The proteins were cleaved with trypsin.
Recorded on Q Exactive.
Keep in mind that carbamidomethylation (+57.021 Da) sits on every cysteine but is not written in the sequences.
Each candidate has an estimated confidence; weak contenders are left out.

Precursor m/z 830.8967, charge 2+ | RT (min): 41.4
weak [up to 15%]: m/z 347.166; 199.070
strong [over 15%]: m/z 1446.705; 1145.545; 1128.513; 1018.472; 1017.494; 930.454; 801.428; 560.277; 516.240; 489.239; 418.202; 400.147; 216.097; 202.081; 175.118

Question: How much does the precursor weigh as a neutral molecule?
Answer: It comes to 1659.779 Da, via (m/z − 1.00728) × 2.

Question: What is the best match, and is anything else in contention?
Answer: SQSNVQSEQLAAAGDR
Match probability: 0.99

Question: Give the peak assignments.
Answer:
m/z 1017.494: y10
m/z 1145.545: y11
m/z 216.097: b2
m/z 560.277: y6
m/z 418.202: y4
m/z 1128.513: y11-NH3
m/z 175.118: y1
m/z 489.239: y5
m/z 516.240: b5
m/z 400.147: b4-NH3
m/z 930.454: y9
m/z 202.081: SN internal
m/z 347.166: y3
m/z 199.070: b2-NH3

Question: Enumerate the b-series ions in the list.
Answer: b2 and b5.